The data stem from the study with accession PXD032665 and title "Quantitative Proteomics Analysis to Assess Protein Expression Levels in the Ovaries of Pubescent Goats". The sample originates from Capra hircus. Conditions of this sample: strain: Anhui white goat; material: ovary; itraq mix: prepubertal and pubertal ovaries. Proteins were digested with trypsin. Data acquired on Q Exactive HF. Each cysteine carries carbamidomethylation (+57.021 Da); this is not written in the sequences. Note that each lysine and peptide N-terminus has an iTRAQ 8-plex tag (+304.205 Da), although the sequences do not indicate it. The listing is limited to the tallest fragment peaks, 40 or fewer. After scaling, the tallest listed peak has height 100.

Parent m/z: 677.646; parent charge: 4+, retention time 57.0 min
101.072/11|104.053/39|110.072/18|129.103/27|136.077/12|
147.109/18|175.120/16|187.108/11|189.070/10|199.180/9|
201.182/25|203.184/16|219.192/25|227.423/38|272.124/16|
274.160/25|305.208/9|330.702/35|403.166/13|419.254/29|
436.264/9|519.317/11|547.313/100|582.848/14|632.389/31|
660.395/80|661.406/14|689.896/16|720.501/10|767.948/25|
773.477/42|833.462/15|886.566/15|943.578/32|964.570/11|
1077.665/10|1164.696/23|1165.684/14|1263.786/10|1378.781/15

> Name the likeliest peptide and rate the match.
1. NQLILGVMGVDVSLEDIKR 99%

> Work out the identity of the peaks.
y1+	175.120
y3+	720.501
y5+	964.570
y6+	1077.665
y7+	1164.696
y7++	582.848
y8++	632.389
y9+	1378.781
y9++	689.896
y11++	767.948
y12++	833.462
b1+	419.254
b2+	547.313
b3+	660.395
b4+	773.477
b5+	886.566
b6+	943.578
a2+	519.317
int. VS	187.108
int. MG	189.070
int. GVD	272.124
int. MGVD	403.166
imm Q	101.072
imm M	104.053

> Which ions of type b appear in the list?
b1, b2, b3, b4, b5 and b6.

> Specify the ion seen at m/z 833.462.
You are looking at y12++ at m/z 833.462, which corresponds to the last 12 residues (MGVDVSLEDIKR), charge 2+.

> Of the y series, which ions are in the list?
y1, y3, y5, y6, y7, y8, y9, y11 and y12.

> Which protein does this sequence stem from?
Calcium voltage-gated channel auxiliary subunit alpha2delta 1 (CACNA2D1, A0A452FSE8), residues 481 to 499 (shared; other genes: 5).